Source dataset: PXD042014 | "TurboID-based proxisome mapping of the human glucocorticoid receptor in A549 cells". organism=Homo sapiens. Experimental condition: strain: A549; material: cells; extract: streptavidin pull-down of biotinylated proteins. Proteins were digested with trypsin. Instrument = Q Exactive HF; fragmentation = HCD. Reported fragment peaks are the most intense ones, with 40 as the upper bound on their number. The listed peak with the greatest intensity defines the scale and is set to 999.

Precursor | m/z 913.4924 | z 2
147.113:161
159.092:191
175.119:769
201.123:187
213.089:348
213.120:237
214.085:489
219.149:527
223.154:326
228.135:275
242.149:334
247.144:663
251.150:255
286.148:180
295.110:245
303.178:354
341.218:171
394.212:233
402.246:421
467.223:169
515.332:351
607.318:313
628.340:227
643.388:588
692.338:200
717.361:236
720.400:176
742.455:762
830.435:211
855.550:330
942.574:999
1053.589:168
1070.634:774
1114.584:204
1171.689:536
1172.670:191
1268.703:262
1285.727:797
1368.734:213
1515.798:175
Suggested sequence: VFFM[Oxidation]NTQSIVQLVQR (90%)
Molecular formula: C82H132N22O23S; Calculated monoisotopic mass: 1824.9556 Da; Error: +8.0 ppm; Bond coverage: 13 of 14; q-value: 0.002; Observed mass: 1824.970 Da
Ion assignments:
  175.12 y1 +R
  303.18 y2 +Q
  402.25 y3 +V
  515.33 y4 +L
  643.39 y5 +Q
  742.46 y6 +V
  855.55 y7 +I
  942.57 y8 +S
  1070.63 y9 +Q
  1171.69 y10 +T
  1285.73 y11 +N
  247.14 b2 +VF
  394.21 b3 +F
  286.15 y2-NH3
  1053.59 y9-NH3
  1268.70 y11-NH3
  692.34 b6-CH4SO
  219.15 a2
  201.12 int SI
  228.14 int VQ
  242.15 int QL
  295.11 int FM[Oxidation]
  341.22 int IVQ